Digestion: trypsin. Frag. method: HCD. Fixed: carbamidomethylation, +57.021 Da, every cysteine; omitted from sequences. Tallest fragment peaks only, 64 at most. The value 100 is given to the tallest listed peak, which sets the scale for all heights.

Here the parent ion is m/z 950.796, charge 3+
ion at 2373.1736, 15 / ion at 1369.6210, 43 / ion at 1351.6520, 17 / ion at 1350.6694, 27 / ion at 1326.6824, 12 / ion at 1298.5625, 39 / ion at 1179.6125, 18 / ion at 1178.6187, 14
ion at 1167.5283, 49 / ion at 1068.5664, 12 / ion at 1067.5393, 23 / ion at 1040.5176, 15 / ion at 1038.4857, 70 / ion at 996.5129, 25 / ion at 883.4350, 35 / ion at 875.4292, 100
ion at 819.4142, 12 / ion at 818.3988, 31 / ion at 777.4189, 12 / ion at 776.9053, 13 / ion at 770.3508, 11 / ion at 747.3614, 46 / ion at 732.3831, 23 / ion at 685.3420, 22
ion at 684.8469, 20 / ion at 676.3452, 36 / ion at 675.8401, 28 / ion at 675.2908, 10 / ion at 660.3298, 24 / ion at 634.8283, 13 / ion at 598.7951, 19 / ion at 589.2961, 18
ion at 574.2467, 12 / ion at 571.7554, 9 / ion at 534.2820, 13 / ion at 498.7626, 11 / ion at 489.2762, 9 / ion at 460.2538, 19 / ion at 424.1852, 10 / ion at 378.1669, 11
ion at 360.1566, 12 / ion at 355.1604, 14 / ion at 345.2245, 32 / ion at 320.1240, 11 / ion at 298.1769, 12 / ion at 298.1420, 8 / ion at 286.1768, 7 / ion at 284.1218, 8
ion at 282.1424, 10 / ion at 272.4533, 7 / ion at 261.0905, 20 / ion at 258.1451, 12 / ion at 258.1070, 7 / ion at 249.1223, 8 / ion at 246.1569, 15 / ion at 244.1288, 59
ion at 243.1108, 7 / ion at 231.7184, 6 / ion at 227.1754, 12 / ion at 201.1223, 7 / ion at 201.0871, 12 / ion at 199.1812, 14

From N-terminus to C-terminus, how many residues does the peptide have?
Its length is 28 residues.

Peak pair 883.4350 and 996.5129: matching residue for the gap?
Observed 113.0779, residue mass 113.0841, matched to leucine or isoleucine (L/I).

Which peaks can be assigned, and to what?
y9 at 875.4292 | y10 at 1038.4857 | y11 at 1167.5283 | y7 at 747.3614 | y13 at 1369.6210 | y12 at 1298.5625 | b9 at 883.4350 | y3 at 345.2245 | y8 at 818.3988 | b14-H2O at 1350.6694 | b10 at 996.5129 | y6 at 660.3298 | b11 at 1067.5393 | internal-EM at 261.0905 | y4 at 460.2538 | y5 at 589.2961 | b14-NH3 at 1351.6520 | y2 at 246.1569 | a2 at 199.1812 | internal-AE at 201.0871 | b2 at 227.1754 | internal-AGE at 258.1070 | internal-ATL at 286.1768 | internal-NAG at 243.1108

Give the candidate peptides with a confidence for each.
IIGPNAGEMIAEATLAMEYGASAEDVAR
Match confidence: secure

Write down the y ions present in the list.
y2, y3, y4, y5, y6, y7, y8, y9, y10, y11, y12 and y13.